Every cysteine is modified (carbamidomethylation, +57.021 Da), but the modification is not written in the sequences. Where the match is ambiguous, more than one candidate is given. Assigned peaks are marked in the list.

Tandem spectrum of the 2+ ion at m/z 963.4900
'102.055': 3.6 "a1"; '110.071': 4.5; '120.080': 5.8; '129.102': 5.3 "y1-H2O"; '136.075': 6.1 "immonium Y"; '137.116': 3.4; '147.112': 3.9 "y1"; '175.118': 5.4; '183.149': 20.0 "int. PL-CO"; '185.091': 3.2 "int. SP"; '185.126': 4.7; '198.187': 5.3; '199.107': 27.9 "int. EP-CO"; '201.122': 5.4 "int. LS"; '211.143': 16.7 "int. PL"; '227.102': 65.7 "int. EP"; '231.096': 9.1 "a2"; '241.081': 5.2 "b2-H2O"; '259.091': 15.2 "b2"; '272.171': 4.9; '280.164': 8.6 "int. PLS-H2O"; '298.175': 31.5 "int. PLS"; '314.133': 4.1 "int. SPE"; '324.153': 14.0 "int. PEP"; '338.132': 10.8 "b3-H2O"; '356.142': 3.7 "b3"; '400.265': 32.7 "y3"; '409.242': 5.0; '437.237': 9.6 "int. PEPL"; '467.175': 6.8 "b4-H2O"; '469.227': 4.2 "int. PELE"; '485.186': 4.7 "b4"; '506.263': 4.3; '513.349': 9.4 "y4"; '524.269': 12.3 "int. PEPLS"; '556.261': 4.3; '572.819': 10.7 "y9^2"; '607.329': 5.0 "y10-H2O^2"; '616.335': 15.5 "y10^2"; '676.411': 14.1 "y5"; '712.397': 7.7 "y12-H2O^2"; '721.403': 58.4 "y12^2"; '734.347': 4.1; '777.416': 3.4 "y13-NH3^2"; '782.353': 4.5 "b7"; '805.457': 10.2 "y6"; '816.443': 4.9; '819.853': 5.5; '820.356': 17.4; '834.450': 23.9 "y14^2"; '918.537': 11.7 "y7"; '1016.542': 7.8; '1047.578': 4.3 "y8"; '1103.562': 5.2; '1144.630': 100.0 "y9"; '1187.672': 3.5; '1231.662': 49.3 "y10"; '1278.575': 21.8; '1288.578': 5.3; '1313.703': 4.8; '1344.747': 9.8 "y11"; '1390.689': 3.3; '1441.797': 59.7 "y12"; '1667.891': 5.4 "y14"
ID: EEPEPLSPELEYIPRK
ID confidence: 99%
Chemical formula: C87H136N20O29
Calculated monoisotopic mass: 1924.9782 Da
Precursor error: -6.6 ppm
Matched intensity: 85%
Bonds covered: 13 of 15
Precursor neutral mass: 1924.965 Da

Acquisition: The sample originates from Homo sapiens. Conditions of this sample: strain: HEK293; material: cells; extract: total proteome; method: SILAC labelling; fraction: 10. Peptides were generated by digestion with trypsin. How were the ions fragmented? By HCD.